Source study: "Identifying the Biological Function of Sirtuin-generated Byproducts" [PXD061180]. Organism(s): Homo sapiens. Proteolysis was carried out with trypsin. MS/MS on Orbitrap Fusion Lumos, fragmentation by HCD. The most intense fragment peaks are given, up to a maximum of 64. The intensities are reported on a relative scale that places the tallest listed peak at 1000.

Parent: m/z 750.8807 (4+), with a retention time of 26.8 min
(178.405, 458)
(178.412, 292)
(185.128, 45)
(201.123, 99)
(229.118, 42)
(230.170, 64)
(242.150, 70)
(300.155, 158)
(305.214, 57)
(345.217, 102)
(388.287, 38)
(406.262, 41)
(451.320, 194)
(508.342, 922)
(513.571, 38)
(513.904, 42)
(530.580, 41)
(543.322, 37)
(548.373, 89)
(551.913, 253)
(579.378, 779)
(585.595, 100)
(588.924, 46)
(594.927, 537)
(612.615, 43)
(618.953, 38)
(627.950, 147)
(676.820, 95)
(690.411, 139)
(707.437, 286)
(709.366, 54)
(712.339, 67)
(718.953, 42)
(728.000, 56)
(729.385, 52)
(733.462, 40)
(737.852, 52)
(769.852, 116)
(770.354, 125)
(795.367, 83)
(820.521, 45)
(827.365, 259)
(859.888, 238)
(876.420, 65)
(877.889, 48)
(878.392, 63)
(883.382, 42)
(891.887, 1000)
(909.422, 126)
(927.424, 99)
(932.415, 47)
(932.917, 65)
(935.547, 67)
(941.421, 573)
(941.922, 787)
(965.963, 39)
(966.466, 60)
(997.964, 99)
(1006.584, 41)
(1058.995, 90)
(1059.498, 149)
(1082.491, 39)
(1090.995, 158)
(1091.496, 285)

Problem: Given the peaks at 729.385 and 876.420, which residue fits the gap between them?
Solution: The distance between the peaks is 147.035, which fits the residue mass of methionine (M) with oxidation, 147.035.

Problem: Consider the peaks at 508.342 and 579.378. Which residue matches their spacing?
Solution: Between the peaks lies a gap of 71.036, matching alanine (A), for which the residue mass is 71.037.

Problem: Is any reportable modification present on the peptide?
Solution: Yes, record a TMTpro tag on the N-terminus, oxidation on M5 and a TMTpro tag on K23.

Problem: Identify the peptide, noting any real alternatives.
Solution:
1) (+304.21)-THGEM(+15.99)PHGGQADDEVLADLQAGK(+304.21) - 99%

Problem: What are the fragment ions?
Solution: internal-LA (185.13); internal-EV-CO (201.12); internal-EV (229.12); internal-LQ (242.15); internal-LAD (300.16); tag ion (305.21); b1 (406.26); y1 (451.32); y2 (508.34); b12+++ (513.57); b12+++ isotope (513.90); b2 (543.32); b13+++ (551.91); y3 (579.38); b14+++ (594.93); b15+++ (627.95); b10++ (676.82); y4-NH3 (690.41); y4 (707.44); b11++ (712.34); b4 (729.39); b12++ (769.85); b12++ isotope (770.35); y5 (820.52); b13++ (827.37); b5 (876.42); b14-NH3++ (883.38); b14++ (891.89); b15-H2O++ (932.42); b15-NH3++ (932.92); y6 (935.55); b15++ (941.42); b15++ isotope (941.92); b16++ (997.96); y7 (1006.58); b18-NH3++ (1082.49); b18++ (1091.00); b18++ isotope (1091.50)